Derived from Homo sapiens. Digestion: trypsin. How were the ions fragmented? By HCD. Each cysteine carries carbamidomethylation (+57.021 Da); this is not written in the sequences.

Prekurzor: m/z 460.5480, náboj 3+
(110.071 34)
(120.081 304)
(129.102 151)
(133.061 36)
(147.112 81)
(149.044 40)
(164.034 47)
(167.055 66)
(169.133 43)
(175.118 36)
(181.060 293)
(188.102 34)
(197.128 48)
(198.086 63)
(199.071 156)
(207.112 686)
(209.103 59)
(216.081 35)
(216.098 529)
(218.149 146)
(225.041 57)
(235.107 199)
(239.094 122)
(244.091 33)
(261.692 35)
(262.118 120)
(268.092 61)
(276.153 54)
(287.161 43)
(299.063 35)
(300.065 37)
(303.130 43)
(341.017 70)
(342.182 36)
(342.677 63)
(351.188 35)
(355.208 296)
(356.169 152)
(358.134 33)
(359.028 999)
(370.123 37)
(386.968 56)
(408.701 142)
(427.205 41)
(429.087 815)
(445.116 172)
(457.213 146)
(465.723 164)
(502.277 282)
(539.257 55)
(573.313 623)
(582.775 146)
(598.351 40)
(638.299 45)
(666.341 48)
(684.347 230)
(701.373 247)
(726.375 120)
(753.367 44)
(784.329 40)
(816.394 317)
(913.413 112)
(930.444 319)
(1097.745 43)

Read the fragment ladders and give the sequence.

Neutral precursor mass: 1378.622 Da, from m/z 460.5480 at charge 3+.

In the y series, reading runs from the C-terminus and begins at water plus a proton (19.018):
y1 147.112: +128.094 = K
y2 218.149: +71.037 = A
y3 355.208: +137.059 = H
y4 502.277: +147.069 = F
y5 573.313: +71.036 = A
y6 701.373: +128.060 = Q
y7 816.394: +115.021 = perhaps D
y8 930.444: +114.050 = N
Remaining mass between the last y ion and MH+: 449.19 = a gap, not read here

b fragments, read from the N-terminus, starting with one proton (1.007):
b2 216.098: +215.091 = a gap that could be N + T, or Q + S
b3 303.130: +87.032 = S

b 303.130 plus y 930.444 differs from the neutral mass plus two protons by 147.06 = F

The steps fix [215.091 Da]SFN[115.021 Da]QAFHAK, where a mass stands for residues that they leave open.

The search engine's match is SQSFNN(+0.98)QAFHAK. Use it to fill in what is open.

215.091 = SQ (calculated 215.091)
115.021 = N(+0.98) (calculated 115.027)
Its calculated mass is 1378.627 Da, and the precursor gives 1378.622.

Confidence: 0.98
Fragment matches:
ion	m/z
imm(H)	110.071
imm(F)	120.081
y1-H2O	129.102
y1	147.112
a2	188.102
b2-H2O	198.086
b2-NH3	199.071
int. SF-CO	207.112
int. HA	209.103
b2	216.098
y2	218.149
int. SF	235.107
int. N(+0.98)Q	244.091
int. FN	262.118
y5^2+	287.161
b3	303.130
y6-NH3^2+	342.677
y6^2+	351.188
y3	355.208
int. AFH	356.169
int. NN(+0.98)Q	358.134
y7^2+	408.701
int. AFHA	427.205
y8-NH3^2+	457.213
y8^2+	465.723
y4	502.277
y9^2+	539.257
y5	573.313
y10^2+	582.775
y11-NH3^2+	638.299
y6-NH3	684.347
y6	701.373
y7	816.394
y8-NH3	913.413
y8	930.444